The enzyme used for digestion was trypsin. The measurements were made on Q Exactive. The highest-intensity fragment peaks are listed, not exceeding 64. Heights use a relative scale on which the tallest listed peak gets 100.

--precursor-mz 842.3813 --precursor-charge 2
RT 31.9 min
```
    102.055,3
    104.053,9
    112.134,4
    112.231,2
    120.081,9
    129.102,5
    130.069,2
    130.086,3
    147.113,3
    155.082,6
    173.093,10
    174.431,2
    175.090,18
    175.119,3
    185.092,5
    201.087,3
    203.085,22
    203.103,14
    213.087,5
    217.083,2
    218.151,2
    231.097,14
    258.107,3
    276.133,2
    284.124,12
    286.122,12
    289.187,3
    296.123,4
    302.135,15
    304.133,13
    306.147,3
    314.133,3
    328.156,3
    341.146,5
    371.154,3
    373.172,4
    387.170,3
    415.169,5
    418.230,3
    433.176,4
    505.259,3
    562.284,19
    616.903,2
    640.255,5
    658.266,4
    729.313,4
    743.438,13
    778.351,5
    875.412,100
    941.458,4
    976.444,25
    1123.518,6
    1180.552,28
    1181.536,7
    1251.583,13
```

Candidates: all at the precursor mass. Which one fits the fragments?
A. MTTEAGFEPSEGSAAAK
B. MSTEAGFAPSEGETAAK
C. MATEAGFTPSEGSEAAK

Selected: C, MATEAGFTPSEGSEAAK.

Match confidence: 99%
Ions assigned: 102.055 = immonium E; 104.053 = immonium M; 120.081 = immonium F; 129.102 = y_1-H2O; 130.086 = y_1-NH3; 147.113 = y_1; 155.082 = internal-AT-H2O; 173.093 = internal-AT; 175.090 = a_2; 185.092 = internal-PS; 201.087 = internal-EA; 203.085 = b_2; 203.103 = internal-TE-CO; 213.087 = internal-TE-H2O; 217.083 = internal-SE; 218.151 = y_2; 231.097 = internal-TE; 258.107 = internal-EAG; 276.133 = internal-AGF; 284.124 = internal-ATE-H2O; 286.122 = b_3-H2O; 289.187 = y_3; 296.123 = internal-PSE-H2O; 302.135 = internal-ATE; 304.133 = b_3; 306.147 = internal-GFT; 314.133 = internal-PSE; 371.154 = internal-PSEG; 373.172 = internal-ATEA; 415.169 = b_4-H2O; 418.230 = y_4; 433.176 = b_4; 505.259 = y_5; 562.284 = y_6; 778.351 = y_8; 875.412 = y_9; 1123.518 = y_11; 1180.552 = y_12; 1251.583 = y_13